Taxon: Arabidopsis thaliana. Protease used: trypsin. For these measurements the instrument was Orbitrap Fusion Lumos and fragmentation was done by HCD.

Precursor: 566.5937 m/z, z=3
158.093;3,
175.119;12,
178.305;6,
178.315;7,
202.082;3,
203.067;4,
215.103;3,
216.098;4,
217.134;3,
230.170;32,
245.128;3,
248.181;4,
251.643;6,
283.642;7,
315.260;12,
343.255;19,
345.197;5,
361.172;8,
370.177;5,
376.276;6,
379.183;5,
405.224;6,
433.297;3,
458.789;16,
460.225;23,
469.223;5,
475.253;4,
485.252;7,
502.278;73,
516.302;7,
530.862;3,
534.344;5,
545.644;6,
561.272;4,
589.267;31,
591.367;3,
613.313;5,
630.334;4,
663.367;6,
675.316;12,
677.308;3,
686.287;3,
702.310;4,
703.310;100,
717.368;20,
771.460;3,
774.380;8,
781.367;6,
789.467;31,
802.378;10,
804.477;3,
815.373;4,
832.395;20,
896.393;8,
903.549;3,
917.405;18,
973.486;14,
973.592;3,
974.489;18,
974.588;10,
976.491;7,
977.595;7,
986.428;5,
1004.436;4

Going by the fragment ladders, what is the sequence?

Neutral mass 1696.759 Da (precursor m/z 566.5937, 3+).

We read the y series from the C-terminus, starting from water plus a proton (19.018):
y1 175.119: +156.101 = R
y3 469.223: +294.104 = a gap that may be F + M(+15.99), or M + Y (this step gives no order)
y 781.367: +312.144 = a gap, left open
y 896.393: +115.026 = possibly D
Gap from the last y ion to MH+: 801.37 = a gap, left open

b ladder as read from the N-terminus, with a proton (1.007) as the base:
b1 345.197: +344.190 = D with the terminal +229.16
b2 460.225: +115.028 = D
b3 589.267: +129.042 = E
b4 703.310: +114.043 = N
b5 802.378: +99.068 = V
b6 917.405: +115.027 = possibly D
b7 1004.436: +87.031 = S

Across the two ladders, b 1004.436 to the complement of y 469.223: 225.11 = a gap that may be P + Q (this step gives no order)

Putting the steps together: (+229.16)-DDENV(115.027 Da)S(225.11 Da)(294.104 Da)R. This is not a full sequence.

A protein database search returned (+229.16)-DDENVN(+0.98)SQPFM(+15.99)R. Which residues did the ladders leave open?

115.027 = N(+0.98) (calculated 115.027)
225.11 = QP (calculated 225.111)
294.104 = FM(+15.99) (calculated 294.104)
Total: 1696.757 Da calculated, 1696.759 Da from the precursor.

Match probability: 0.99
Assigned peaks: 158.093: y1-NH3, 175.119: y1, 230.170: intact tag, 251.643: y4-CH4SO 2+, 283.642: y4 2+, 345.197: b1, 405.224: y3-CH4SO, 460.225: b2, 469.223: y3, 502.278: y4-CH4SO, 561.272: a3, 589.267: b3, 630.334: y5-CH4SO, 675.316: a4, 677.308: y5-NH3, 686.287: b4-NH3, 703.310: b4, 717.368: y6-CH4SO, 774.380: a5, 781.367: y6, 802.378: b5, 832.395: y7-CH4SO, 896.393: y7, 917.405: b6, 986.428: b7-H2O, 1004.436: b7